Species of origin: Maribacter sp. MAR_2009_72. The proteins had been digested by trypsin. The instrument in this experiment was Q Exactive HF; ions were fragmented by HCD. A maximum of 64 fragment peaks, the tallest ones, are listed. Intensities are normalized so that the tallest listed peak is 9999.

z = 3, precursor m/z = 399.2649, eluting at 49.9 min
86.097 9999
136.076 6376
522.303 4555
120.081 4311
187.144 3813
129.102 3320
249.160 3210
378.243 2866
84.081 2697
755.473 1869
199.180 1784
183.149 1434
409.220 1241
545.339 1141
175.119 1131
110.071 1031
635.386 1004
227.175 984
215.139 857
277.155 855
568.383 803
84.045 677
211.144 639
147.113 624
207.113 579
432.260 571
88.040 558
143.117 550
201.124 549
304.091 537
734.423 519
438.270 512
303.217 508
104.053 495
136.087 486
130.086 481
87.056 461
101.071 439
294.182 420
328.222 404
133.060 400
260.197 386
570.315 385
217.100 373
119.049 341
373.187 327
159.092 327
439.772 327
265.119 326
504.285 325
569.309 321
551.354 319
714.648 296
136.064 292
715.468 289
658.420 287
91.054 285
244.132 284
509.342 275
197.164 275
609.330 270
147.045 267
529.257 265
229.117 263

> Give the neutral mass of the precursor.
Applying (m/z − 1.00728) × 3 yields 1194.773 Da.

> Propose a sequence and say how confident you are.
TLILPIIEKR, confident, 99%

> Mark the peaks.
175.119  y1
303.217  y2
432.260  y3
545.339  y4
658.420  y5
755.473  y6
378.243  y6^2+
215.139  b2
328.222  b3
187.144  a2
84.045  Imm-E-18
84.081  Imm-K-17
86.097  Imm-L/I

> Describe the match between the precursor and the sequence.
The theoretical m/z is 399.2639, which gives an error of +2.4 ppm.

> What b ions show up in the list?
b2 and b3.

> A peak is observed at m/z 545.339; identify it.
You are looking at y4 at m/z 545.339, which corresponds to the last 4 residues (IEKR), charge 1+.

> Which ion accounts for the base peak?
m/z: 86.097 | Ion: Imm-L/I | Description: the immonium ion of leucine or isoleucine